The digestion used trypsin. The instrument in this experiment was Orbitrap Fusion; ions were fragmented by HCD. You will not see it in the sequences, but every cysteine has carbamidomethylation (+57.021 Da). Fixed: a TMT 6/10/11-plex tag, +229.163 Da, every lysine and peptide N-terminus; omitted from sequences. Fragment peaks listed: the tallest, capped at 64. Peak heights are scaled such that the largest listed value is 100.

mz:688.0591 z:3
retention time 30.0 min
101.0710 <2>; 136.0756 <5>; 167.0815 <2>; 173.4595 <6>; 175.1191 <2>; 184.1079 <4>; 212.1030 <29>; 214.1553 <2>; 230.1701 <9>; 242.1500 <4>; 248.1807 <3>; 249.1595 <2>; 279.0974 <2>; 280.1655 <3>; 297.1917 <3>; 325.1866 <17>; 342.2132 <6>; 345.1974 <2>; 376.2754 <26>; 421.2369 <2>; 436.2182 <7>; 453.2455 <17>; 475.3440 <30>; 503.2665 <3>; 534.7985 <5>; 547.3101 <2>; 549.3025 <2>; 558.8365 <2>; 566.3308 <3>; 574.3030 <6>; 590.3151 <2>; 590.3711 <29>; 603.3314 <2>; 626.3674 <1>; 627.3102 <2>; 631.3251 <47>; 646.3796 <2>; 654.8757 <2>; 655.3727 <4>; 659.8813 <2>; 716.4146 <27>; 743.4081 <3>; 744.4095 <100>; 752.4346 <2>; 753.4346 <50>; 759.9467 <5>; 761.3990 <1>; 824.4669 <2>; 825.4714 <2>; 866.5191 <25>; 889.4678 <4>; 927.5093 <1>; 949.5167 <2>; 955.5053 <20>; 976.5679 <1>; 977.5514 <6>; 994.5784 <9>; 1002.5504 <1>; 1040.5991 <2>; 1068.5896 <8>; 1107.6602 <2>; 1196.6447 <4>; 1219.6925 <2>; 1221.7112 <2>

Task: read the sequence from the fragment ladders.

The precursor m/z of 688.0591 at charge 3+ translates to a neutral mass of 2061.155 Da.

y series, read from the C-terminus, starting from water plus a proton (19.018):
y1 376.2754: +357.2576 = K(+229.16)
y2 475.3440: +99.0686 = V
y3 590.3711: +115.0271 = D
y4 753.4346: +163.0635 = Y
y5 866.5191: +113.0845 = L/I
y6 994.5784: +128.0593 = Q
y7 1107.6602: +113.0818 = L/I
y8 1221.7112: +114.0510 = N
From the last y ion to the intact peptide (MH+): 840.45 = a gap, not read here

For the b series, read from the N-terminus and start from a proton (1.007):
b1 345.1974: +344.1901 = D with the terminal +229.16
b3 503.2665: +158.0691 = a gap that fits A + S, or G + T (order open)
b4 574.3030: +71.0365 = A
b5 631.3251: +57.0221 = G
b6 744.4095: +113.0844 = L/I
b8 955.5053: +211.0958 = a gap that fits N + P (order open)
b9 1068.5896: +113.0843 = L/I
b10 1196.6447: +128.0551 = Q

Between the cleavages of b 744.4095 and y 1221.7112, by the precursor mass: 97.05 = P

Partial sequence: D[gap 158.0691]AGLPNLQLYDVK. Any L could be I.

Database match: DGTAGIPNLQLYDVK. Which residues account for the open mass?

GT accounts for the 158.0691 gap (calc. 158.069).
Calculated mass 2061.151 Da; observed 2061.155 Da.

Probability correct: 0.99
Explained peaks:
- 101.07: imm(Q)
- 136.08: imm(Y)
- 184.11: internal PN-CO
- 212.10: internal PN
- 214.16: internal LQ-CO
- 230.17: whole tag
- 242.15: internal LQ
- 279.10: internal YD
- 325.19: internal IPN
- 345.20: b1+
- 376.28: y1+
- 453.25: internal PNLQ
- 475.34: y2+
- 503.27: b3+
- 566.33: internal PNLQL
- 574.30: b4+
- 590.37: y3+
- 603.33: a5+
- 631.33: b5+
- 659.88: y9++
- 716.41: a6+
- 744.41: b6+
- 753.43: y4+
- 866.52: y5+
- 927.51: a8+
- 955.51: b8+
- 976.57: y6-H2O+
- 977.55: y6-NH3+
- 994.58: y6+
- 1040.60: a9+
- 1068.59: b9+
- 1107.66: y7+
- 1196.64: b10+
- 1221.71: y8+
Another precursor seems to contribute: M(ox)GLVDQLVEPLGPGLKPPEER, charge 4, m/z 687.89; its peaks: y1+ 175.12, b3+ 547.31, y5+ 627.31, b4+ 646.38, b6+ 889.47, b7+ 1002.55